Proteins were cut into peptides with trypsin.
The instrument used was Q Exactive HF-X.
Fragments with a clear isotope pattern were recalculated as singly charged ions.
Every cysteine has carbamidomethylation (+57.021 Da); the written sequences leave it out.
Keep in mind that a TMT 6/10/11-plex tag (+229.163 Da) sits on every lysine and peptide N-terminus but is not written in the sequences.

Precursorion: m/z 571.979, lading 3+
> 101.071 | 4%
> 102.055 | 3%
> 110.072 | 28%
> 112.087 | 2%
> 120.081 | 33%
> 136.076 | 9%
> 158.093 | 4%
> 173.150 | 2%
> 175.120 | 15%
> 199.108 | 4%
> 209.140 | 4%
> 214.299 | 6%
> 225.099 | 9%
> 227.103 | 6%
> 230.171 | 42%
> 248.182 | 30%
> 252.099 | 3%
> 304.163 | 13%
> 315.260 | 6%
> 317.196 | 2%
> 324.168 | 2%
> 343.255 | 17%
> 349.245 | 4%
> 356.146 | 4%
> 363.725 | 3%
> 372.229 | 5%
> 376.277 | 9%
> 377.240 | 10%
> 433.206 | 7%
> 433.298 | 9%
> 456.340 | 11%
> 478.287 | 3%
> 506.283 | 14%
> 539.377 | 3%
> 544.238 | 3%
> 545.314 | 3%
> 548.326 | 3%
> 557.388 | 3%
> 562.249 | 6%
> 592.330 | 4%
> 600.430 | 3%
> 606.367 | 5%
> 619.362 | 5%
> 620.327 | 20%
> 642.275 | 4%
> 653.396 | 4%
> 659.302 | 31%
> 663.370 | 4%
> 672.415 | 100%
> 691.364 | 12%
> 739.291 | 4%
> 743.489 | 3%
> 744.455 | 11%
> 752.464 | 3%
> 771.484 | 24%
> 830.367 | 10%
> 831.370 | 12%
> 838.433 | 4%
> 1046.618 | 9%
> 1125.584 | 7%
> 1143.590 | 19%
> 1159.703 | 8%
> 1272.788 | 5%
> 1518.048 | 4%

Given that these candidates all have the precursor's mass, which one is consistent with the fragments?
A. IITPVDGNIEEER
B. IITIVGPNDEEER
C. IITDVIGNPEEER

C, IITDVIGNPEEER.

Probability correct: 99%
Marked peaks:
immonium E: 102.06
immonium R-NH3: 112.09
y1-NH3: 158.09
y1: 175.12
cleaved tag: 230.17
y2: 304.16
a1: 315.26
b1: 343.26
int PEE: 356.15
y3: 433.21
b2: 456.34
b3-H2O: 539.38
y4-H2O: 544.24
b3: 557.39
y4: 562.25
y5-NH3: 642.28
y5: 659.30
b4: 672.42
a5: 743.49
b5: 771.48
y7: 830.37